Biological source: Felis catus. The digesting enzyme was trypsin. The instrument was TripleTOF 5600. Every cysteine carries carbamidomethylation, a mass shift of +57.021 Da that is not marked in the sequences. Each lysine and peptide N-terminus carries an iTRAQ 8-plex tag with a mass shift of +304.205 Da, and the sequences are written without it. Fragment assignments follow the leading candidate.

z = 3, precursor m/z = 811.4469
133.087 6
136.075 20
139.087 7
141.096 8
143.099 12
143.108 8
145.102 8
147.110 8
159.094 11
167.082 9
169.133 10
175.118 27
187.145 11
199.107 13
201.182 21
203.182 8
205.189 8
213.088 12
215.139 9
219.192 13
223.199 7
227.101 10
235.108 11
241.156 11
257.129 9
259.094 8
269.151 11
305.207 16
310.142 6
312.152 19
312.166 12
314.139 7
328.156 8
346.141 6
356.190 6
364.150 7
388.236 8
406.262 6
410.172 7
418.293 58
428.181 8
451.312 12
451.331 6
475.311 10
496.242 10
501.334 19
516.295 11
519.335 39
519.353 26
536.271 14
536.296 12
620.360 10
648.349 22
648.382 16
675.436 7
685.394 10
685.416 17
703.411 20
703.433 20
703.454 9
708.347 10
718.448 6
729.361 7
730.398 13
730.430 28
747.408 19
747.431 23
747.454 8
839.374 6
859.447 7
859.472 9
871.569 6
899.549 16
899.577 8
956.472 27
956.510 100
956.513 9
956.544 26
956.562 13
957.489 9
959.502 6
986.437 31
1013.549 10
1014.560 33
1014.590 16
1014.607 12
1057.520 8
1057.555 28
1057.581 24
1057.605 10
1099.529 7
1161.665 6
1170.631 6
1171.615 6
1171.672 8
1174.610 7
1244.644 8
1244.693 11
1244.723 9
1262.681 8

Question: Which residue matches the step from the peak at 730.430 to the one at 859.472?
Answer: The peaks are 129.042 apart, matching glutamate (E) with residue mass 129.043.

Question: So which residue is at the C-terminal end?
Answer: R = arginine.

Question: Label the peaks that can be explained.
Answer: 175.118 [y1 +R] | 388.236 [y3 +NV] | 516.295 [y4 +Q] | 730.430 [y6 +TL] | 859.472 [y7 +E] | 956.513 [y8 +P] | 1057.555 [y9 +T] | 1170.631 [y10 +I] | 957.489 [y17^2] | 418.293 [b1 +L] | 519.353 [b2 +T] | 703.433 [b4 +PS] | 899.549 [b6 +PV] | 1014.590 [b7 +D] | 1161.665 [b8 +F] | 1262.681 [b9 +T] | 501.334 [b2-18] | 685.416 [b4-18] | 1244.693 [b9-18] | 675.436 [a4] | 346.141 [int DFT-18] | 364.150 [int DFT] | 496.242 [int PSPVD]

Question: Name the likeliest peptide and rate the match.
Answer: LTPSPVDFTITPETLQNVR (0.99)

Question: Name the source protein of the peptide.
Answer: VPS26 endosomal protein sorting factor C (VPS26C, A0ABI7Y4C7), residues 150 to 168.

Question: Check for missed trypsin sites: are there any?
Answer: None present.

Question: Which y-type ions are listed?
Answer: y1, y3, y4, y6, y7, y8, y9, y10 and y17.

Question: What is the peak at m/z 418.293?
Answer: At m/z 418.293 the ion is b1, which denotes the first residue (L), charge 1+.